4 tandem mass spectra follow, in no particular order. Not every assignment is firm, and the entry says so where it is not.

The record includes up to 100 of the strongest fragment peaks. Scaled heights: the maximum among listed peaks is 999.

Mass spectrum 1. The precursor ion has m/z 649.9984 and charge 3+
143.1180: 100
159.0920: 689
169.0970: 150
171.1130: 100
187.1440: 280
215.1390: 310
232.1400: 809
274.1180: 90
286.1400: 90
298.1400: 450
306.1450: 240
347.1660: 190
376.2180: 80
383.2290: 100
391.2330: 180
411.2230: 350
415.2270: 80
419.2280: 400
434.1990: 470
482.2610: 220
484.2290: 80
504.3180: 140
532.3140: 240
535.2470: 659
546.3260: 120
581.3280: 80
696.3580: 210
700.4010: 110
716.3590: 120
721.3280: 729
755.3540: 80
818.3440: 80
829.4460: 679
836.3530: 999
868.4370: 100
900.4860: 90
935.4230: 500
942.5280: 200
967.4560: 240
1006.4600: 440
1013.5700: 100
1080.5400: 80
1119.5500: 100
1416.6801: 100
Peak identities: no assignments
Ranked matches: none found
Neutral mass: 1946.973 Da

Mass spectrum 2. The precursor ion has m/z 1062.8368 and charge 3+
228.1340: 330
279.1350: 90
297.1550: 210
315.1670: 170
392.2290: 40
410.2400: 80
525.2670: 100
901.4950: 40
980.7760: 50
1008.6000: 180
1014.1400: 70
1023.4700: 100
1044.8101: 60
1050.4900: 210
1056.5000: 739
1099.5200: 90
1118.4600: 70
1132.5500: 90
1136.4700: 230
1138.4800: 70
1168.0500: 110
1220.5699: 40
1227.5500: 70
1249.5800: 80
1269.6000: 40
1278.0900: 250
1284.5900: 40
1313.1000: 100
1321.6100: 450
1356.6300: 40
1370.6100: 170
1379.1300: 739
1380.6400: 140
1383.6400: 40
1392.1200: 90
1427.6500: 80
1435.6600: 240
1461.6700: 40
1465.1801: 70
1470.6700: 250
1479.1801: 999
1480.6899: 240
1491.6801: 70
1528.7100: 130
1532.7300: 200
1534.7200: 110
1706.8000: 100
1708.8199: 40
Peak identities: no assignments
Ranked matches: unidentified
Neutral mass: 3185.489 Da

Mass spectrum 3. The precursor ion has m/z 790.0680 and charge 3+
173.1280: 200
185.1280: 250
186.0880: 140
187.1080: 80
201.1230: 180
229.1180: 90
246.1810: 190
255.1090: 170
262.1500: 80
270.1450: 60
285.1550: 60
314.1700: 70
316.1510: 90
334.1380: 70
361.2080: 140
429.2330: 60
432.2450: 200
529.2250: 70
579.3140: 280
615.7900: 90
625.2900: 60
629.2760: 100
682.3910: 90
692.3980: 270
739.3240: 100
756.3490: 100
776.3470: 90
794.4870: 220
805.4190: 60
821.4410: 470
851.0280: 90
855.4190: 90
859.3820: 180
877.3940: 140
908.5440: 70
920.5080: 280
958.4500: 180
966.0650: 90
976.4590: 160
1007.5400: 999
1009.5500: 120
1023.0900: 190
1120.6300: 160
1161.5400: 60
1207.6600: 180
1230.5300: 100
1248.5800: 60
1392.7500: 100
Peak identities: no assignments
Ranked matches: unassigned
Neutral mass: 2367.182 Da

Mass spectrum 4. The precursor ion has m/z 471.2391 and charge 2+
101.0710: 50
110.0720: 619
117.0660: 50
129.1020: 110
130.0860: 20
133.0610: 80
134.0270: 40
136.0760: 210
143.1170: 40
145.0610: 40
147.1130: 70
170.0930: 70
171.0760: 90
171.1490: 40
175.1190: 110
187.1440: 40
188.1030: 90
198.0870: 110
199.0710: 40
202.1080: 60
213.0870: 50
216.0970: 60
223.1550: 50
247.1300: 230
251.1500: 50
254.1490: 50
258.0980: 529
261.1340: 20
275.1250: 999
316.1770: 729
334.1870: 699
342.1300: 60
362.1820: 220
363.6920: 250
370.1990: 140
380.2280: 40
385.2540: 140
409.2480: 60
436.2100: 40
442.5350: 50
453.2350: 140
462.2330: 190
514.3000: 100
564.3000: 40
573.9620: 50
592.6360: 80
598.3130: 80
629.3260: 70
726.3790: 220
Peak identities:
y1	175.1190
y3	385.2540
y4	514.3000
y5	629.3260
y6	726.3790
y6++	363.6920
b2	216.0970
b2-H2O	198.0870
b2-NH3	199.0710
a1	101.0710
a2	188.1030
precursor-H2O++	462.2330
Ranked matches:
  QSPDEPLR (85%)
  none of these (15%)
Error: +2.4 ppm | Bonds covered: 5 of 7 | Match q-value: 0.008 | Neutral mass: 940.464 Da

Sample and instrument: The sample under study is from Mus musculus. Enzyme: trypsin. Instrument of acquisition: Q Exactive.